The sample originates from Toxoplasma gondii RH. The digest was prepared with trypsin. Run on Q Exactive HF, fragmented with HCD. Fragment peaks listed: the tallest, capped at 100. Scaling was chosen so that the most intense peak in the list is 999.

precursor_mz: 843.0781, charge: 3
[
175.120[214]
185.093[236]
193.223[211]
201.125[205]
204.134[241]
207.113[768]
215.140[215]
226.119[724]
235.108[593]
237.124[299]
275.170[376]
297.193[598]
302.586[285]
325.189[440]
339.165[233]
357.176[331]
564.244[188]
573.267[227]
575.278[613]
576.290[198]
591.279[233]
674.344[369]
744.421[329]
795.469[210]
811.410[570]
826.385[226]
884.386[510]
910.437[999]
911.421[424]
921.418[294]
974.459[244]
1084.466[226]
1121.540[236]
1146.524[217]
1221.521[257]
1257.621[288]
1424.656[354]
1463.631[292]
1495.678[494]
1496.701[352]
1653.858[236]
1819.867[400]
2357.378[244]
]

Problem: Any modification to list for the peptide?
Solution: Negative.

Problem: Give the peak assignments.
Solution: 910.437 is y18 2+, 207.113 is a2, 226.119 is int. PAG, 575.278 is y6, 235.108 is b2, 811.410 is y8, 1495.678 is y14, 325.189 is int. VPAG, 1819.867 is y18, 275.170 is y3, 674.344 is y7, 1424.656 is y13, 974.459 is y9, 204.134 is y2, 1121.540 is y10, 591.279 is b6-H2O, 826.385 is y16 2+

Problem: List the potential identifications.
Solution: AYTTTAVPAGVASESFYHVANDAGK [high, 99%]

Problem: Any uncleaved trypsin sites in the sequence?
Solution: Zero missed sites.

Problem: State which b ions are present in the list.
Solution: b2.

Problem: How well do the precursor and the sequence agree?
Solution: The calculated m/z equals 843.0748; accordingly, the error equals +3.9 ppm.